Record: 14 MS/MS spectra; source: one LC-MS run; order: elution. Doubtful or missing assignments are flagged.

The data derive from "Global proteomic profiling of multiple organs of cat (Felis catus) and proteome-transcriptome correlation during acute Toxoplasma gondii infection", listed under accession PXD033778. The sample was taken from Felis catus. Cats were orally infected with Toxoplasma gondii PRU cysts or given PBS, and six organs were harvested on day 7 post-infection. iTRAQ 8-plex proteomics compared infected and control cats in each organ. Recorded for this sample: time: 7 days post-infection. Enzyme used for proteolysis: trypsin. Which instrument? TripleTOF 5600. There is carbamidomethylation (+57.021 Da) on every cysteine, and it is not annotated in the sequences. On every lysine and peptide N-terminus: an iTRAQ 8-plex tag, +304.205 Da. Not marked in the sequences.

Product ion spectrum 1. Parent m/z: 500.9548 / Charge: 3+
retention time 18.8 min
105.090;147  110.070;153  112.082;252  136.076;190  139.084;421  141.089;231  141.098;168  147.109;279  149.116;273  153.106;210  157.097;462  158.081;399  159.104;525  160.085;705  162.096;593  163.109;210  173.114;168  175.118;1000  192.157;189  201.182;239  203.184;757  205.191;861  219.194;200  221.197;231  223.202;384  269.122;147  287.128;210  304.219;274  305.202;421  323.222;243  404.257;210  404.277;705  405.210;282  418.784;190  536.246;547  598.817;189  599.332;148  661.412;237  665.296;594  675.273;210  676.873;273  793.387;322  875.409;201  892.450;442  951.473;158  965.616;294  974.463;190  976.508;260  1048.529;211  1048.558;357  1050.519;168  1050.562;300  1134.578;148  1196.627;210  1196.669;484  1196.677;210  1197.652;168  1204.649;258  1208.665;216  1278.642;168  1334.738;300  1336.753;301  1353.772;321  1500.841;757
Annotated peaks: 175.118 = y1 | 287.128 = y2-NH3 | 404.277 = b1 | 405.210 = y3 | 418.784 = b2++ | 536.246 = y4 | 665.296 = y5 | 965.616 = b3
Call: VKEMTER, probability 99%
Formula: C50[13C]14H113N17[15N]2O19S
Theoretical neutral mass: 1499.8591 Da
Cleavages seen: 5 of 6

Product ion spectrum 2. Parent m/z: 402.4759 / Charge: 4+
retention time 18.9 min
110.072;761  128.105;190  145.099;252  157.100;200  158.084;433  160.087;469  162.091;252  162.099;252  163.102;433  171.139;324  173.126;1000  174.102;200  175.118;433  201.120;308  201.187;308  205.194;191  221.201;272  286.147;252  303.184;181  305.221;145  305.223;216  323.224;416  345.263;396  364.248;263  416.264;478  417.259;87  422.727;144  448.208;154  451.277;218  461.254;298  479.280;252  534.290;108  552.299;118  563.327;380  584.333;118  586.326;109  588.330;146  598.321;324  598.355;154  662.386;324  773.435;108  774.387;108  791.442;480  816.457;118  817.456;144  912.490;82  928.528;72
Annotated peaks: 110.072 = immonium H | 175.118 = y1 | 286.147 = y2-NH3 | 416.264 = y3 | 563.327 = y4 | 662.386 = y5 | 773.435 = y6-H2O | 791.442 = y6 | 816.457 = b5
Call: TVSSHEVFLQR, probability 99%
Formula: C64[13C]7H115N20[15N]O21
Theoretical neutral mass: 1605.8782 Da
Cleavages seen: 5 of 10
Source protein: Sorting nexin 5 (SNX5, A0ABI7VXB1)
Residues: 265-275
Organism: Felis catus

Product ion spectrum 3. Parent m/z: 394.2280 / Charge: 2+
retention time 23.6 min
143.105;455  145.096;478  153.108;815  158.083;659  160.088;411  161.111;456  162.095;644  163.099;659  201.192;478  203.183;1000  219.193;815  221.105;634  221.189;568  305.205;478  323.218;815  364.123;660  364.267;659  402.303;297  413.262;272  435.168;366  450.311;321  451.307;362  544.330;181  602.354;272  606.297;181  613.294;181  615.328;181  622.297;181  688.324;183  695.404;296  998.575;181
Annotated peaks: no assignments
Call: unassigned

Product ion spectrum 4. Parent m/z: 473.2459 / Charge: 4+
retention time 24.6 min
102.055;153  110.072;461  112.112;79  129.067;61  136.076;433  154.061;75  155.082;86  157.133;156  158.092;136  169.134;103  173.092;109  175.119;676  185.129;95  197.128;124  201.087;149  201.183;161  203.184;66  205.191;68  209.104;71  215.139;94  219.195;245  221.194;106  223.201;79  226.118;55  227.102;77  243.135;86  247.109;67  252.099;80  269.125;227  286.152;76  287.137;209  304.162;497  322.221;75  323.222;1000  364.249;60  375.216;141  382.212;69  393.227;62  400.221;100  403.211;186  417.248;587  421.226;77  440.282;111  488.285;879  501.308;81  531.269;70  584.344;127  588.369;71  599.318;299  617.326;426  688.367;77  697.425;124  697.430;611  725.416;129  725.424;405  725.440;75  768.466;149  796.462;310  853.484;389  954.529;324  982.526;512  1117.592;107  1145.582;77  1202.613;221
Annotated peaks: no assignments
Call: no peptide assigned

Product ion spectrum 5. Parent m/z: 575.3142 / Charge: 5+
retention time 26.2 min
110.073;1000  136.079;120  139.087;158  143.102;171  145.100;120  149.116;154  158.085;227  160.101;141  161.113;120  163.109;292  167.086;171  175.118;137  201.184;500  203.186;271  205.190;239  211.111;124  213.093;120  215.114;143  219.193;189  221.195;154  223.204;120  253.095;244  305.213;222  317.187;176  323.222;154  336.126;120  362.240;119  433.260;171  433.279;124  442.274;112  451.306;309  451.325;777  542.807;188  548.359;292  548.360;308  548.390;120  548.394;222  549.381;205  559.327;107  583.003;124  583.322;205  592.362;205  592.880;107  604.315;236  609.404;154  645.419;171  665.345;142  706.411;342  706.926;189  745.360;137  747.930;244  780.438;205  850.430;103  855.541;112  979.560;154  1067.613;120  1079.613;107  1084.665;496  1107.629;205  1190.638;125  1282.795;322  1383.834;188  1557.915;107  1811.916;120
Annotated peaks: 110.073 = immonium H | 305.213 = tag ion | 433.279 = b1 | 451.325 = y1 | 548.360 = y2 | 592.362 = b8++ | 604.315 = b13+++ | 645.419 = b3 | 706.411 = b10++ | 855.541 = b5-NH3 | 1067.613 = b7-NH3 | 1282.795 = b9
Call: QLVARPDVVEM(ox)HDVTAQDPK, probability 90%
Formula: C110[13C]14H206N34[15N]2O39S
Theoretical neutral mass: 2871.5374 Da
Cleavages seen: 8 of 19
Source protein: PSP proline-rich domain-containing protein (SF3B2, A0ABI8ART7)
Residues: 468-487
Organism: Felis catus

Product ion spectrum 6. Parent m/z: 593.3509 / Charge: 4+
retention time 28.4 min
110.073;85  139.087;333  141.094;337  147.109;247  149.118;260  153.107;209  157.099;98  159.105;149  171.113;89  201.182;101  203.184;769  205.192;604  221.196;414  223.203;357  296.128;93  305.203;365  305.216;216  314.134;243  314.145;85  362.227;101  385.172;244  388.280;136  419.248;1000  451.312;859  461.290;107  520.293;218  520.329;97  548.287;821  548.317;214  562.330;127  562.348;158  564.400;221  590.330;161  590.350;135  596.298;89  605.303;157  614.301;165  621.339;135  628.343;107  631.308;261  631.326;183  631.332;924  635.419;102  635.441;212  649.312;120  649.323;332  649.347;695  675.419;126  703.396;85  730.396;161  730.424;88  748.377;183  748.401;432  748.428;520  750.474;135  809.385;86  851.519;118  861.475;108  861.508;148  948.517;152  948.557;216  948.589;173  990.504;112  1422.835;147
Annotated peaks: 314.134 = internal-PTD | 385.172 = internal-PTDA | 419.248 = b1 | 451.312 = y1 | 520.293 = a2 | 564.400 = y2 | 621.339 = a3 | 631.332 = b3-H2O | 635.441 = y3 | 649.347 = b3 | 730.396 = b4-H2O | 748.401 = b4 | 750.474 = y4 | 851.519 = y5 | 861.508 = b5 | 948.557 = y6 | 1422.835 = b7
Call: NETVIEKPTDALK, probability 99%
Formula: C84[13C]21H180N25[15N]3O32
Theoretical neutral mass: 2369.3934 Da
Cleavages seen: 10 of 12
Source protein: Titin (TTN, A0ABI8A553)
Residues: 17578-17590
Organism: Felis catus

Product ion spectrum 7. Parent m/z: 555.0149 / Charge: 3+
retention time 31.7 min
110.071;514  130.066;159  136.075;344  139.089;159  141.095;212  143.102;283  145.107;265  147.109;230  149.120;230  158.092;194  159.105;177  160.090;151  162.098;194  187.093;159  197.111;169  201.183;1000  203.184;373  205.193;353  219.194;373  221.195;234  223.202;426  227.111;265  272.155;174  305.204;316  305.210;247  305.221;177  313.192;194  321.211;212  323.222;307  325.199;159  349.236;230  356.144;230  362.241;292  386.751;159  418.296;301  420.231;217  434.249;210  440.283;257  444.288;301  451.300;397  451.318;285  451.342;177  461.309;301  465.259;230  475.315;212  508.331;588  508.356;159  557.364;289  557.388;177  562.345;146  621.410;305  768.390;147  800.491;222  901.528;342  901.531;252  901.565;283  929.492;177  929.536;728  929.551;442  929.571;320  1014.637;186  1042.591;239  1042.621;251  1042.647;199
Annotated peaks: 305.210 = tag ion | 451.318 = y1 | 461.309 = b1 | 508.331 = y2 | 557.364 = b2-NH3 | 800.491 = b4 | 929.536 = b5 | 1042.621 = b6
Call: RIPEEILGK, probability 99%
Formula: C61[13C]14H131N19[15N]2O20
Theoretical neutral mass: 1662.0290 Da
Cleavages seen: 6 of 8
Source protein: Dual specificity mitogen-activated protein kinase kinase 2 (MAP2K2, A0ABI8AQM9)
Residues: 164-172
Organism: Felis catus

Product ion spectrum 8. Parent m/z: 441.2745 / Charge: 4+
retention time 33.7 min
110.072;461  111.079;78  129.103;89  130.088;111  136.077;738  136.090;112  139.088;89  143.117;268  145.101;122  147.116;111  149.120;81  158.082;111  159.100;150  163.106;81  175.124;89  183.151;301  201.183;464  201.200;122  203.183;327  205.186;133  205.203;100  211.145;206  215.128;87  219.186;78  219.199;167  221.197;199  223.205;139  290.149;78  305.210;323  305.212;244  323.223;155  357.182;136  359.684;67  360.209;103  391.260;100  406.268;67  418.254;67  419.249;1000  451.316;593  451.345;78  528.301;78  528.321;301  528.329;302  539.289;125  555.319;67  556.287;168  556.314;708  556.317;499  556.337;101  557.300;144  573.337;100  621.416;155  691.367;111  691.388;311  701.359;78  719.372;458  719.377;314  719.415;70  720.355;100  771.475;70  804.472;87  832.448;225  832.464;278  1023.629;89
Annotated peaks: 110.072 = immonium H | 136.077 = immonium Y | 305.212 = tag ion | 391.260 = a1 | 419.249 = b1 | 451.316 = y1 | 528.321 = a2 | 539.289 = b2-NH3 | 556.314 = b2 | 621.416 = y3 | 691.388 = a3 | 701.359 = b3-H2O | 719.377 = b3 | 832.464 = b4
Call: NHYIPLVGIK, probability 99%
Formula: C69[13C]14H136N20[15N]2O19
Theoretical neutral mass: 1761.0762 Da
Cleavages seen: 6 of 9
Source protein: ubiquitinyl hydrolase 1 (VCPIP1, A0ABI7WDL8)
Residues: 355-364
Organism: Felis catus

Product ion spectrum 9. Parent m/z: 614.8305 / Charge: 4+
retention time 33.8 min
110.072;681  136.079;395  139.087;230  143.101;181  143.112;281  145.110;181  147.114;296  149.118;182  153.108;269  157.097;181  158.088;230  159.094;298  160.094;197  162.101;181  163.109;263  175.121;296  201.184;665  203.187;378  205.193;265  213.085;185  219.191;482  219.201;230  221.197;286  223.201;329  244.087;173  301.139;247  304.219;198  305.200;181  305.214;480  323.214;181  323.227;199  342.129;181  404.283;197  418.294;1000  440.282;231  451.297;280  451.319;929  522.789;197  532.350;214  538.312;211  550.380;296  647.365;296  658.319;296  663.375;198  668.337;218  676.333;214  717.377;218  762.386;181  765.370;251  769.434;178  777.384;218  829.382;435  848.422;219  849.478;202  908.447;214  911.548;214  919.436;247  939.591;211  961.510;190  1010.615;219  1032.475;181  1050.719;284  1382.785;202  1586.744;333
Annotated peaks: 110.072 = immonium H | 175.121 = y1 | 305.214 = tag ion | 418.294 = b1 | 658.319 = y6-H2O | 663.375 = b8++ | 676.333 = y6 | 769.434 = b10++ | 919.436 = y8
Call: IPPYHYIHVLDQNSNVSR, probability 90%
Formula: C104[13C]7H170N31[15N]O31
Theoretical neutral mass: 2455.2915 Da
Cleavages seen: 5 of 17

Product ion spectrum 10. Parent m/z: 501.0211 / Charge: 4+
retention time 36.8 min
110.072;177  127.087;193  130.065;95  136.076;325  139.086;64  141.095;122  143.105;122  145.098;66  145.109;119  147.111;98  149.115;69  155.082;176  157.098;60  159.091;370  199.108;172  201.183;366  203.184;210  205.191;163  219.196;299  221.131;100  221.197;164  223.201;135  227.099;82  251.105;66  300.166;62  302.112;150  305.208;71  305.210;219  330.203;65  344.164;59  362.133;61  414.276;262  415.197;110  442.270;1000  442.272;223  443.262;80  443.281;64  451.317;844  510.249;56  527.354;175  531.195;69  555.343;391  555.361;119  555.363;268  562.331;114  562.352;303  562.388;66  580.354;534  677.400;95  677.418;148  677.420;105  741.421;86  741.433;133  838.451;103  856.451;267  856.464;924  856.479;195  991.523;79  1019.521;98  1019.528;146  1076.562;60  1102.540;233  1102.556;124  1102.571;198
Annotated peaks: 110.072 = immonium H | 127.087 = internal-GP-CO | 136.076 = immonium Y | 155.082 = internal-GP | 159.091 = immonium W | 302.112 = internal-WD | 305.210 = tag ion | 330.203 = y3-H2O++ | 414.276 = a1 | 415.197 = internal-LWD | 442.272 = b1 | 451.317 = y1 | 527.354 = a2 | 555.361 = b2 | 562.352 = y2-H2O | 580.354 = y2 | 677.418 = y3 | 741.433 = b3 | 838.451 = b4-H2O | 856.464 = b4 | 1019.528 = b5 | 1102.556 = b6-H2O
Call: HLWDYTFGPEK, probability 99%
Formula: C81[13C]14H137N21[15N]2O24
Theoretical neutral mass: 2000.0617 Da
Cleavages seen: 8 of 10
Source protein: Actin-related protein 2 (CORO2B, A0ABI7XA77)
Residues: 142-152
Organism: Felis catus

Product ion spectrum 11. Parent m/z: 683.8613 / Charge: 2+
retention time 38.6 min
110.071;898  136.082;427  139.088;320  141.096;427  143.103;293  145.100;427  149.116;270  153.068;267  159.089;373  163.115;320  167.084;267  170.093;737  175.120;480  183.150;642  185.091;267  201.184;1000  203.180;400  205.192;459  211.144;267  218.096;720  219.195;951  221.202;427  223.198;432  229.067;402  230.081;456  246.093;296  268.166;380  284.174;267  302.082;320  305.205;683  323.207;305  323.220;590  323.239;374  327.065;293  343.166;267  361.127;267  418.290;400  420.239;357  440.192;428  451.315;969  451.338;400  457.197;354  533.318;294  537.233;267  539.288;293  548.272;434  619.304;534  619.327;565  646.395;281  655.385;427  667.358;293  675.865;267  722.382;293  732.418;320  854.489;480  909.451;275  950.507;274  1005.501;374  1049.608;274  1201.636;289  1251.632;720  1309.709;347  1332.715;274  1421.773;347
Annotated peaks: no assignments
Call: not identified

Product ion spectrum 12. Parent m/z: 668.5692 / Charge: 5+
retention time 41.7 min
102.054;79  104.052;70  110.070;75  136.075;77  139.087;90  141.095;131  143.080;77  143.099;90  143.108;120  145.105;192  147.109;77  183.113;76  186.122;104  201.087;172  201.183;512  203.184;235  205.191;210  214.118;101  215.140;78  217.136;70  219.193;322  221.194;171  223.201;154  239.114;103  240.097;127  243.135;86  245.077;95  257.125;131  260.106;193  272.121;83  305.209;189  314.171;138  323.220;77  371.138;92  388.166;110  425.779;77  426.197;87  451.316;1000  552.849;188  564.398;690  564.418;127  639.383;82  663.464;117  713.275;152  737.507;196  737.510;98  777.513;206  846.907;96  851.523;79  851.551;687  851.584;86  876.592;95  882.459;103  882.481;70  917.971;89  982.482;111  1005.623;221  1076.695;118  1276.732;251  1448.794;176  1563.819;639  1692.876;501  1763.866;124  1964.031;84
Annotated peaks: 102.054 = immonium E | 104.052 = immonium M | 214.118 = internal-GVG | 272.121 = internal-EAA | 305.209 = tag ion | 314.171 = internal-AEL | 451.316 = y1 | 552.849 = b5++ | 564.398 = y2 | 663.464 = y3 | 737.510 = b1 | 777.513 = y4 | 851.551 = b2 | 1005.623 = b4
Call: KNPGVGNGDDEAAELMQQVNVLK, probability 90%
Formula: C122[13C]21H240N39[15N]3O46S
Theoretical neutral mass: 3337.8068 Da
Cleavages seen: 8 of 22
Source protein: End-binding protein 1 (MAPRE1, A0ABI7ZAR0)
Residues: 182-204
Organism: Felis catus

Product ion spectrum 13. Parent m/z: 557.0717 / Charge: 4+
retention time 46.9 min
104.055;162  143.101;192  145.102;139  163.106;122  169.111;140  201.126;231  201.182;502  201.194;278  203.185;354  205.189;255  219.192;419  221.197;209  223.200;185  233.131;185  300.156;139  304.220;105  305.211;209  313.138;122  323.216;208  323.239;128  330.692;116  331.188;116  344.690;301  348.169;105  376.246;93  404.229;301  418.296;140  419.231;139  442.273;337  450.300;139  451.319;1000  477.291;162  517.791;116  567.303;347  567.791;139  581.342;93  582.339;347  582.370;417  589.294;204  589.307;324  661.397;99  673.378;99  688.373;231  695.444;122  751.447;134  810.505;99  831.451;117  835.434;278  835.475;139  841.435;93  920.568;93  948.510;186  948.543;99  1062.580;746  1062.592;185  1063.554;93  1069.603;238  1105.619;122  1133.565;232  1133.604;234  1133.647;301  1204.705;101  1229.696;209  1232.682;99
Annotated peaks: 104.055 = immonium M | 305.211 = tag ion | 418.296 = b1 | 451.319 = y1 | 835.434 = b5 | 835.475 = b12-H2O++ | 948.510 = b6 | 1133.604 = b8
Call: IMDNGIQGELRRSK, probability 60%

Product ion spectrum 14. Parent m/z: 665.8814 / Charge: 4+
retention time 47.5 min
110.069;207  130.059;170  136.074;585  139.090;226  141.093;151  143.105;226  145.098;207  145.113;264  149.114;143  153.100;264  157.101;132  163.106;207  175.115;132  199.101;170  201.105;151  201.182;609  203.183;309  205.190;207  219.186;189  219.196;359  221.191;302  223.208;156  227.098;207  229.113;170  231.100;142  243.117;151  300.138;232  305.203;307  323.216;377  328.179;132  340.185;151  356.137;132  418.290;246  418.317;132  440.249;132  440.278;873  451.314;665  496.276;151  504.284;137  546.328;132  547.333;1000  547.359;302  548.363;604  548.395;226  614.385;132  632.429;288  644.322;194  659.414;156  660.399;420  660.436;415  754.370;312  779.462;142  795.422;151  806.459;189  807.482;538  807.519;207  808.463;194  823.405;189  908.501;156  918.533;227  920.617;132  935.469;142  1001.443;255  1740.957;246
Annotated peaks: no assignments
Call: no reliable match